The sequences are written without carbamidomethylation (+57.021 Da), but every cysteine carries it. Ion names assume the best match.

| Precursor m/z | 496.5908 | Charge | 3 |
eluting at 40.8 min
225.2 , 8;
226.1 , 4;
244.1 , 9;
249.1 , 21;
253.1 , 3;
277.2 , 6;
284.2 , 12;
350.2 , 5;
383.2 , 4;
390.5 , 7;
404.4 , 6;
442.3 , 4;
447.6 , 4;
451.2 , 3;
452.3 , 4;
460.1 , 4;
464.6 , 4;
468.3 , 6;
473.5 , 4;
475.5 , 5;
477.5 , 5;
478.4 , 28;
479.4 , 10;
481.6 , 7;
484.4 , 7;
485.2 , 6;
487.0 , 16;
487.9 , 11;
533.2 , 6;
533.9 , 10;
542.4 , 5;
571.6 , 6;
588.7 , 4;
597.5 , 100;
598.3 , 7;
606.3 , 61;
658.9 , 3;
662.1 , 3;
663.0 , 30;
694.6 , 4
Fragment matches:
ion	m/z
y7²⁺	478.4
y8²⁺ +Q	542.4
y9²⁺ +Q	606.3
y10²⁺ +L	663.0
b2 +YL	277.2
a2	249.1
Sequences that fit:
- YLQQHQCLYVK(+8.01): 98%
Monoisotopic mass: 1486.7482 Da
Bond coverage: 4 of 10
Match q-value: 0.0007
Precursor neutral mass: 1486.751 Da
Residues the ladder does not order: H5-K11

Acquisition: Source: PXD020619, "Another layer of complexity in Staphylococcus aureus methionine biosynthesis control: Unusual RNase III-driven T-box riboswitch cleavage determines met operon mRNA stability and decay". Species: Staphylococcus aureus subsp. aureus str. Newman. Proteins were subjected to digestion with trypsin. Tandem mass spectra were obtained by CID. Fragment tolerance: 0.5 m/z.